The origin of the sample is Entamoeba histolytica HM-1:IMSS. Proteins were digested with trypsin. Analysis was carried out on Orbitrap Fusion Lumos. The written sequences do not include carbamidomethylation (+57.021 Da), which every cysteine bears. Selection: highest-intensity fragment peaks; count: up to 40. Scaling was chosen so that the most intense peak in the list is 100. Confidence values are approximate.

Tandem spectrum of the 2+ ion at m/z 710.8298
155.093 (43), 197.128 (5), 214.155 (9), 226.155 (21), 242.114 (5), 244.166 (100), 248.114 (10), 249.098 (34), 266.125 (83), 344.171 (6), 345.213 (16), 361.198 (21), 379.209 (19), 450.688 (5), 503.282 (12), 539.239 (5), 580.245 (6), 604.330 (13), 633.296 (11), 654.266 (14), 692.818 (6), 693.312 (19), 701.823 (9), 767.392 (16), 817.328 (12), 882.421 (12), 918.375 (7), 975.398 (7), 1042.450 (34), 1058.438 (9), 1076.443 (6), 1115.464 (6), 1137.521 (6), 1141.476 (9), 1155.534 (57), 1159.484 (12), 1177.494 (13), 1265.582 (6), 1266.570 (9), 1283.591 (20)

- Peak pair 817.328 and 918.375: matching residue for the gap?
  Delta = 101.047; match: threonine (T) (residue mass 101.048).

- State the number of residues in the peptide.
  12 amino acid residues.

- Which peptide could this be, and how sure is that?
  {"HQICDYTGTTPK": 0.99}

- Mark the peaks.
  - y2 +PK, 244.17
- y3 +T, 345.21
- y5 +GT, 503.28
- y6 +T, 604.33
- y7 +Y, 767.39
- y8 +D, 882.42
- y9 +C, 1042.45
- y10 +I, 1155.53
- y11 +Q, 1283.59
- b2 +HQ, 266.13
- b3 +I, 379.21
- b4 +C, 539.24
- b5 +D, 654.27
- b6 +Y, 817.33
- b7 +T, 918.38
- b8 +G, 975.40
- b9 +T, 1076.44
- b10 +T, 1177.49
- y2-H2O, 226.16
- y10-H2O, 1137.52
- y11-H2O, 1265.58
- y11-NH3, 1266.57
- y11-H2O++, 633.30
- b2-H2O, 248.11
- b2-NH3, 249.10
- b3-H2O, 361.20
- b7-H2O++, 450.69
- b9-H2O, 1058.44
- b10-H2O, 1159.48
- b10-H2O++, 580.25
- prec-H2O++, 701.82

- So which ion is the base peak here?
  m/z 244.166 is labelled y2, which refers to the last 2 residues (PK), charge 1+.

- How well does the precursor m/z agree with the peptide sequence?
  Calculated m/z: 710.8299; error: -0.2 ppm.

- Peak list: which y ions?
  y2, y3, y5, y6, y7, y8, y9, y10 and y11.